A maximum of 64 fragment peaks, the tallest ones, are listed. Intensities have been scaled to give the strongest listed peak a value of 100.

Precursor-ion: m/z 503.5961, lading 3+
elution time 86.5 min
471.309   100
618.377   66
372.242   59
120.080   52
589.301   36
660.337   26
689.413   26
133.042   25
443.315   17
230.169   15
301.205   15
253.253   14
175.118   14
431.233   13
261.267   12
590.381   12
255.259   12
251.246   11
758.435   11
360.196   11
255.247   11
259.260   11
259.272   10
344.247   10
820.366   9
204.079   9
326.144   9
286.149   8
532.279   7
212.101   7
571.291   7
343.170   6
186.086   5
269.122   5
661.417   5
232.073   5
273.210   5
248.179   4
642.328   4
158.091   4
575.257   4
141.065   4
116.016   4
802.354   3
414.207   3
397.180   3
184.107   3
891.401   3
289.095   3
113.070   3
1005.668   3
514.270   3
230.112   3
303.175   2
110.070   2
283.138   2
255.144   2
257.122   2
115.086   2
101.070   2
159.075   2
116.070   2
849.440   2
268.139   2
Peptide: (+229.16)-AAVFAC(+57.02)AGTAGQR - very high
Modified residues: a TMT 6/10/11-plex tag on the N-terminus and carbamidomethylation on C6 | Elemental formula: C61[13C]4H106N19[15N]O19S | Precursor mass error: -6.9 ppm | Explained intensity: 81% | Backbone bonds with an ion: 12 of 12 | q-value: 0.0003 | Neutral mass: 1507.766 Da
Peak assignments: y1+ = 175.118 | y2+ = 303.175 | y3+ = 360.196 | y4+ = 431.233 | y5+ = 532.279 | y6+ = 589.301 | y7+ = 660.337 | y8+ = 820.366 | y9+ = 891.401 | b1+ = 301.205 | b2+ = 372.242 | b3+ = 471.309 | b4+ = 618.377 | b5+ = 689.413 | b6+ = 849.440 | y1-NH3+ = 158.091 | y2-NH3+ = 286.149 | y3-NH3+ = 343.170 | y4-NH3+ = 414.207 | y5-H2O+ = 514.270 | y6-H2O+ = 571.291 | y7-H2O+ = 642.328 | y8-H2O+ = 802.354 | a1+ = 273.210 | a2+ = 344.247 | a3+ = 443.315 | a4+ = 590.381 | a5+ = 661.417 | int GT-H2O = 141.065 | int GT = 159.075 | int GQ = 186.086 | int AC(+57.02)-CO = 204.079 | int AGT-H2O = 212.101 | int AGT = 230.112 | int AC(+57.02) = 232.073 | int AGQ = 257.122 | int C(+57.02)AG = 289.095 | imm. Q = 101.070 | imm. F = 120.080 | imm. C(cam) = 133.042 | tag ion = 230.169

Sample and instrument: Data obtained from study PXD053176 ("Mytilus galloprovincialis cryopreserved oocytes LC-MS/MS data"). Sample origin: Mytilus galloprovincialis. Proteins were digested with trypsin. Acquired on LTQ Orbitrap Elite.